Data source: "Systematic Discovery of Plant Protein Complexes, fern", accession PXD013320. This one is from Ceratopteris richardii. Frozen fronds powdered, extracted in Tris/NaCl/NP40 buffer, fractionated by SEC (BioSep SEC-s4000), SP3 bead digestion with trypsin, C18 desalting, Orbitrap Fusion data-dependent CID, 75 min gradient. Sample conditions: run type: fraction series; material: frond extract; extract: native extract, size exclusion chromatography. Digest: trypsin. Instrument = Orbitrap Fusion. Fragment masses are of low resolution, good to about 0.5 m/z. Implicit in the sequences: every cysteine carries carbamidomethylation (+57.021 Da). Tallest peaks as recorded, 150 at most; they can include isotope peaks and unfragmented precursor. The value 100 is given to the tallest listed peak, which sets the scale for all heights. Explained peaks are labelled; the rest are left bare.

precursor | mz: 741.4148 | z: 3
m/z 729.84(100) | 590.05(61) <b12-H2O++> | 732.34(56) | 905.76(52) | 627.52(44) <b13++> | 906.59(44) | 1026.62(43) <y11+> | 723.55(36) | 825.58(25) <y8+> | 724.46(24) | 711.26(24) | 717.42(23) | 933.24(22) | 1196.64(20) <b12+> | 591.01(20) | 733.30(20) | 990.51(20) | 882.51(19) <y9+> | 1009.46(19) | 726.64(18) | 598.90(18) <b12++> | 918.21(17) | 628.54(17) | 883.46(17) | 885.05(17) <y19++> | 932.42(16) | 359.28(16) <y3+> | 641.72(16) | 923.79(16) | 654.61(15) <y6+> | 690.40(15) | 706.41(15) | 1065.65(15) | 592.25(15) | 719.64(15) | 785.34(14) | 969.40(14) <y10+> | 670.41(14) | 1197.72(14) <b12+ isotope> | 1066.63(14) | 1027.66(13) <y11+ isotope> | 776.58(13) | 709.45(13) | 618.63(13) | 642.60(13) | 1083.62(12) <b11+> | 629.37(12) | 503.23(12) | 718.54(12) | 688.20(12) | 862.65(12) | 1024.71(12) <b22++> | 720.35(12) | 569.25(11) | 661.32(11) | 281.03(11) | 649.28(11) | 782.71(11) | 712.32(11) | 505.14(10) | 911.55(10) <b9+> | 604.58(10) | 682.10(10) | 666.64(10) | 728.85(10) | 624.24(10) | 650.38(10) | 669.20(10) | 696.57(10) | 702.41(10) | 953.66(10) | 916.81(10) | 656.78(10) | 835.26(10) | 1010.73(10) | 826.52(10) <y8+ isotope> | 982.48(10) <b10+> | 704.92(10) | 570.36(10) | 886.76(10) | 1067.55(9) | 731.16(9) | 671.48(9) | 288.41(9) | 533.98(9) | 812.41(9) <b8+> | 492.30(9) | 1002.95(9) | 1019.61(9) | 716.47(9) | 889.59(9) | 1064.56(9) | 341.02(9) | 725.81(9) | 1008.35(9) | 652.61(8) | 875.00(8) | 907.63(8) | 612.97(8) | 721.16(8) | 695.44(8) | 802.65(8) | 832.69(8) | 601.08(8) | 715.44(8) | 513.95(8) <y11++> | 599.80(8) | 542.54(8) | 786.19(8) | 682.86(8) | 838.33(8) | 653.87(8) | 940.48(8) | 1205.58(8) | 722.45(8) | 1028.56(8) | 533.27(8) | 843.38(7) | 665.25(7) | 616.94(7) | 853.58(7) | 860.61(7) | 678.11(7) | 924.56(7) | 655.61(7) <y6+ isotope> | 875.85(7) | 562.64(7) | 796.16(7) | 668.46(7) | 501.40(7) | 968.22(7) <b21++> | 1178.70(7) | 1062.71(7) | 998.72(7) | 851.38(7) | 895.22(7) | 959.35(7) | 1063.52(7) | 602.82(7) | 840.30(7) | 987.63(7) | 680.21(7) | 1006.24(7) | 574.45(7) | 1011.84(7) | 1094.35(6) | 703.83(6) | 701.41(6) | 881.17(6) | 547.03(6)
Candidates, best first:
* WPVATTGVVATIGSGNGPVVALR	0.99
Mods: none; Calculated mass: 2221.2219 Da; Taxon: Ceratopteris richardii; Stretches of unproven order: W1-A4, T5-V8, N16-G17, P18-V20